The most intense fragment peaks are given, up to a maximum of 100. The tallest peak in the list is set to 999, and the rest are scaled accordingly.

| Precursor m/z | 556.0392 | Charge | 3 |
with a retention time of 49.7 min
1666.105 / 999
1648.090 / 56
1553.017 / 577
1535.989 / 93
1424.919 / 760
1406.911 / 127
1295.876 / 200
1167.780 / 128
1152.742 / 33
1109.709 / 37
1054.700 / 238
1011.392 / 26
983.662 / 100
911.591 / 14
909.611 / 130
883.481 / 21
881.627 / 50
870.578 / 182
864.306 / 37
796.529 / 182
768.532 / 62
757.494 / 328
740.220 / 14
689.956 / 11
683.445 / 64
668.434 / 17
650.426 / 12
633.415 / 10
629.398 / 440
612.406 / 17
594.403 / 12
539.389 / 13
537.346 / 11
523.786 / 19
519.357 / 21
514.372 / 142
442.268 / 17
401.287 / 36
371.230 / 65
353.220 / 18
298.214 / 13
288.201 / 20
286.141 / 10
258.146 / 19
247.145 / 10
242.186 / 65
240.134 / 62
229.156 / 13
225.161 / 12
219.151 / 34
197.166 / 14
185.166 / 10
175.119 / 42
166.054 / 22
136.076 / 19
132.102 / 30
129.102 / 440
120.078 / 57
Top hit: LKEKIALLKDLLLR
Confidence: confident, 99%
Other possibilities: none found
Explained intensity: 84% | Bond coverage: 13 of 13 | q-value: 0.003 | Residues whose order the peaks leave open: none
Ion assignments:
* 175.119 = y1+
* 225.161 = b2-NH3+
* 240.134 = internal-KE-H2O
* 242.186 = b2+
* 258.146 = internal-KE
* 288.201 = y2+
* 298.214 = internal-IAL
* 353.220 = b3-H2O+
* 371.230 = b3+
* 401.287 = y3+
* 442.268 = internal-EKIA
* 514.372 = y4+
* 519.357 = b9++
* 594.403 = b5-H2O+
* 612.406 = b5+
* 629.398 = y5+
* 633.415 = b11++
* 683.445 = b6+
* 689.956 = b12++
* 757.494 = y6+
* 768.532 = a7+
* 796.529 = b7+
* 870.578 = y7+
* 909.611 = b8+
* 983.662 = y8+
* 1054.700 = y9+
* 1152.742 = b10+
* 1167.780 = y10+
* 1295.876 = y11+
* 1406.911 = y12-H2O+
* 1424.919 = y12+
* 1535.989 = y13-NH3+
* 1553.017 = y13+
* 1666.105 = precursor+

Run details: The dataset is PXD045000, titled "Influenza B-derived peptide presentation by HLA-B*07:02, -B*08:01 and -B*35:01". Species of origin: Homo sapiens. Conditions of this sample: strain: C1R.B*07:02; material: B-lymphoblastoid cells; genotype: transfected with HLA-B*07:02; treatment: uninfected; extract: HLA class I peptides immunopurified with W6/32 antibody; fraction: pool 8. No protease digestion was performed before the peptides were measured. The mass spectrometer was Q Exactive.